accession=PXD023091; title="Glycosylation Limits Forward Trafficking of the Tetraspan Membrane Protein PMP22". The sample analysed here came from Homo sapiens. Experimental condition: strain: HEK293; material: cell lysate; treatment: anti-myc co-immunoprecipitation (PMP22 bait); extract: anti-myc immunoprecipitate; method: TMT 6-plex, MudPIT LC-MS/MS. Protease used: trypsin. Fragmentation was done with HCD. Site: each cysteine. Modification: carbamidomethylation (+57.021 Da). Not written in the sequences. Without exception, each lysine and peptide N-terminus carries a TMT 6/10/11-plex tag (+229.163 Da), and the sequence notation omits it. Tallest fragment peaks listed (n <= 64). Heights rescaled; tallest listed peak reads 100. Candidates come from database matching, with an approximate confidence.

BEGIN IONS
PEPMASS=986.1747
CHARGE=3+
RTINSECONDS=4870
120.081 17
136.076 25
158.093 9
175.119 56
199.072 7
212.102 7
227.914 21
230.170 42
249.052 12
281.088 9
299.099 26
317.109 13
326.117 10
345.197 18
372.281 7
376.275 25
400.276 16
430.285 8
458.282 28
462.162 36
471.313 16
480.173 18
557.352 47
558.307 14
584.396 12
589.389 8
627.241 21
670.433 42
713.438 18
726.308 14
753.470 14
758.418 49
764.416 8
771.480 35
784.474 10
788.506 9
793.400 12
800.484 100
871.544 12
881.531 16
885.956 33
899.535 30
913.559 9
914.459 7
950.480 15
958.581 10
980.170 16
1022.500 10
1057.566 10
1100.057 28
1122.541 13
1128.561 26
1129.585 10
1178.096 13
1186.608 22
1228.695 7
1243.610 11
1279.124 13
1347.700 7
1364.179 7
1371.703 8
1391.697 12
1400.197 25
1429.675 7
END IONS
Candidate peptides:
- GLALEAESELERQDEALDGVAAAVDR	99%
Modified residues: only the fixed ones
Precursor mass error: +1.2 ppm
Intensity explained: 42%
Backbone bonds with an ion: 15 of 25
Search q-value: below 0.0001
Taxon: Homo sapiens
Marked peaks: {"158.093": "y1-NH3", "175.119": "y1", "230.170": "tag ion", "372.281": "a2", "400.276": "b2", "471.313": "b3", "584.396": "b4", "713.438": "b5", "758.418": "y8", "764.416": "b12 2+", "784.474": "b6", "793.400": "y15 2+", "885.956": "b14 2+", "914.459": "y17 2+", "950.480": "b15 2+", "980.170": "precursor-H2O 3+", "1022.500": "y19 2+", "1057.566": "y11", "1100.057": "b18 2+", "1122.541": "y21 2+", "1128.561": "b19 2+", "1129.585": "b9", "1178.096": "b20 2+", "1186.608": "y12", "1243.610": "y23 2+", "1279.124": "y24 2+", "1371.703": "b11", "1391.697": "b25 2+", "1429.675": "y14"}